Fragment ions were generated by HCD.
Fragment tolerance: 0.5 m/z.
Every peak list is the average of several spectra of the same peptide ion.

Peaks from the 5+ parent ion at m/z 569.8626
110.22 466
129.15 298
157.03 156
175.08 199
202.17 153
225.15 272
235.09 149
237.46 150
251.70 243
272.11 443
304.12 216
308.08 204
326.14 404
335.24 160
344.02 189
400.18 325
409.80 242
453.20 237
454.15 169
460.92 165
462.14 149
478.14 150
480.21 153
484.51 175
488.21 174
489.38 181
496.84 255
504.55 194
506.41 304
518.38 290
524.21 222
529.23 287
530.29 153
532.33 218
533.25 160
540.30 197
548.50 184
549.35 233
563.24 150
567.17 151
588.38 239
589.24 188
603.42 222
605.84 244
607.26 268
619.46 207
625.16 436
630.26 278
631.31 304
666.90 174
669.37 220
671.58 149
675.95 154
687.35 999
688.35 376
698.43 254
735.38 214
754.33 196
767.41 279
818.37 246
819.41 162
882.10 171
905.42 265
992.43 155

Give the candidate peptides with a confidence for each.
  TSHPTTESNQTQHSVM[+15.9949]ASSMGTEKPR [near certain]

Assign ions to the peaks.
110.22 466 H immonium
129.15 298 none
157.03 156 y1-H2O
175.08 199 y1
202.17 153 none
225.15 272 none
235.09 149 none
237.46 150 none
251.70 243 none
272.11 443 y2
304.12 216 none
308.08 204 b3-H2O
326.14 404 b3
335.24 160 none
344.02 189 none
400.18 325 y3
409.80 242 y7 2+
453.20 237 y8 2+
454.15 169 none
460.92 165 none
462.14 149 none
478.14 150 none
480.21 153 none
484.51 175 none
488.21 174 none
489.38 181 none
496.84 255 y9 2+
504.55 194 none
506.41 304 none
518.38 290 none
524.21 222 b5
529.23 287 y4
530.29 153 none
532.33 218 y10 2+
533.25 160 none
540.30 197 none
548.50 184 none
549.35 233 none
563.24 150 none
567.17 151 none
588.38 239 none
589.24 188 none
603.42 222 none
605.84 244 y11 2+
607.26 268 b6-H2O
619.46 207 none
625.16 436 b6
630.26 278 y5
631.31 304 y17 3+
666.90 174 none
669.37 220 none
671.58 149 none
675.95 154 none
687.35 999 y6
688.35 376 y6 M+1
698.43 254 none
735.38 214 none
754.33 196 b7
767.41 279 y14 2+
818.37 246 y7
819.41 162 y7 M+1
882.10 171 y16 2+
905.42 265 y8
992.43 155 y9

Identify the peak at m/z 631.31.
The m/z 631.31 peak is y17 3+, meaning the last 17 residues (QTQHSVMASSMGTEKPR), charge 3+.

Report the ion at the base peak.
That peak, m/z 687.35, is y6: the last 6 residues (GTEKPR), charge 1+.

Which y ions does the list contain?
y1, y2, y3, y4, y5, y6, y7, y8, y9, y10, y11, y14, y16 and y17.